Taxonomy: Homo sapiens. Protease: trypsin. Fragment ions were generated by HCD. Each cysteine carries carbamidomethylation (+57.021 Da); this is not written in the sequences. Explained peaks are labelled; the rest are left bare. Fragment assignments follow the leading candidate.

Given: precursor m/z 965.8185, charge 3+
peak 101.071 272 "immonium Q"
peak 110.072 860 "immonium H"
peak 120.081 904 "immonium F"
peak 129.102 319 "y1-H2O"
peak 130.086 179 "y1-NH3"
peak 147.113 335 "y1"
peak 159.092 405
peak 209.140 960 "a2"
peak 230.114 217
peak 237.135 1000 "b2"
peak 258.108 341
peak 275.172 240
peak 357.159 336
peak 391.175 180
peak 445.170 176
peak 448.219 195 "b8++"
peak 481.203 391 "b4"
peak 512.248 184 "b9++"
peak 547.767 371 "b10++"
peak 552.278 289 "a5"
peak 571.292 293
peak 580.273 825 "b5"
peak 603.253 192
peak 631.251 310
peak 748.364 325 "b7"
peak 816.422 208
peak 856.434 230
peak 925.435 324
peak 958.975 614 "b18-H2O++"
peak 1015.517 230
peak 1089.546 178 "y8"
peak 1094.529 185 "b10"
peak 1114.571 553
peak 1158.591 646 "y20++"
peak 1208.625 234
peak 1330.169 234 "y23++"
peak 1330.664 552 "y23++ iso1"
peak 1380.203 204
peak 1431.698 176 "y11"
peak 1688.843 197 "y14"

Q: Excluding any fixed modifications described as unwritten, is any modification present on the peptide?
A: Nope.

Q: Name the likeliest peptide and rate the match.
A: HVEDVPAFQALGSLNDLQFFRYNSK (prob. 0.99)

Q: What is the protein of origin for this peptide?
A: Zinc-alpha-2-glycoprotein (AZGP1, P25311), residues 40 to 64.

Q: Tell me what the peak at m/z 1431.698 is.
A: It is y11 at m/z 1431.698: the last 11 residues (NDLQFFRYNSK), charge 1+.

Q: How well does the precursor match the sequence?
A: The calculated value is m/z 965.8190, and the resulting error is -0.5 ppm.